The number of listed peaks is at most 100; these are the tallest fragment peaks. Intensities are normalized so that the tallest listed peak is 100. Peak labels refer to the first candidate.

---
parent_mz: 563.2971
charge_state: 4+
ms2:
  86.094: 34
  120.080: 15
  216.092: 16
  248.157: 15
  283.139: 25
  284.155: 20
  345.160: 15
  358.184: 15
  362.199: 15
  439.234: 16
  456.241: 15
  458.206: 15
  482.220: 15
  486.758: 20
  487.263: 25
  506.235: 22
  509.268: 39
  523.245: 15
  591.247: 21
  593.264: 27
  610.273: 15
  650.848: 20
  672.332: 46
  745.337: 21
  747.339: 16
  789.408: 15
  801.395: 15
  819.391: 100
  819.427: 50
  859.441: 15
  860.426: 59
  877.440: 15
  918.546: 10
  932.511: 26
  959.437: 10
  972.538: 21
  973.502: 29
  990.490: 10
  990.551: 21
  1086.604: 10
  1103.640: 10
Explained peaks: y2 248.16, y3 362.20, y4 509.27, y5 672.33, y6 819.39, b9 877.44, b9^2 439.23, b10 990.55, b11 1103.64, y6-H2O 801.40, b5-NH3 506.24, b6-NH3 593.26, b9-H2O 859.44, b9-NH3 860.43, b10-H2O 972.54, b10-NH3 973.50, b10-H2O^2 486.76, b10-NH3^2 487.26, b11-NH3 1086.60, b13-H2O^2 650.85, internal FYF 458.21, Imm-L/I 86.09, Imm-F 120.08
Call: QLGSHSPVALLNTLFYFNTK
Conf.: strong
PTMs: none
Explained intensity: 65%
Bonds covered: 8 of 19
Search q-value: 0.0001
Protein's organism: Homo sapiens
Stretches of unproven order: Q1-A9, N12-L14, T19-K20

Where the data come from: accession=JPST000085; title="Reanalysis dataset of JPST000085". Organism: Homo sapiens. Conditions of this sample: strain: 585A1 induced pluripotent stem cell line; material: cells. The sample was digested using trypsin. Instrument: TripleTOF 5600.